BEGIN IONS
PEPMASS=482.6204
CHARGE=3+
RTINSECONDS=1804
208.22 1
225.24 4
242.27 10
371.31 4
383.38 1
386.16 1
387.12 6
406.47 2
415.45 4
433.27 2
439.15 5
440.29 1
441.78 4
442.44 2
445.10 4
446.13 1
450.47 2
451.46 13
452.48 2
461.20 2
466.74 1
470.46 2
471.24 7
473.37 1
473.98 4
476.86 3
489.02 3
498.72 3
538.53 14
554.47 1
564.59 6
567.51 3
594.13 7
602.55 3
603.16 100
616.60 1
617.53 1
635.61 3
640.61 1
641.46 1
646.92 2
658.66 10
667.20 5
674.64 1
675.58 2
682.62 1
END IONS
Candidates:
  LQEVFGHAIK(+304.21) (almost certain)
Elemental formula: C61[13C]7H109N15[15N]2O17
Monoisotopic mass: 1444.8363 Da
Mass error: +2.1 ppm
Explained intensity: 67%
Bond coverage: 8 of 9
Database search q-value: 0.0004
Observed mass: 1444.839 Da
Residues whose order the peaks leave open: G6-H7
Ions assigned:
225.24,b2-NH3
242.27,b2
371.31,b3
415.45,y5(2+)
441.78,b8(2+)
451.46,y1
452.48,y1 M+1
470.46,b4
489.02,y6(2+)
538.53,y7(2+)
564.59,y2
603.16,y8(2+)
635.61,y3
667.20,y9(2+)

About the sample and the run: This one is from Homo sapiens. Recorded for this sample: strain: Ramos; material: cells. Protein cleavage by trypsin. Peptide fragmentation: CID. Fragments were measured at unit resolution, so match them within 0.5 m/z.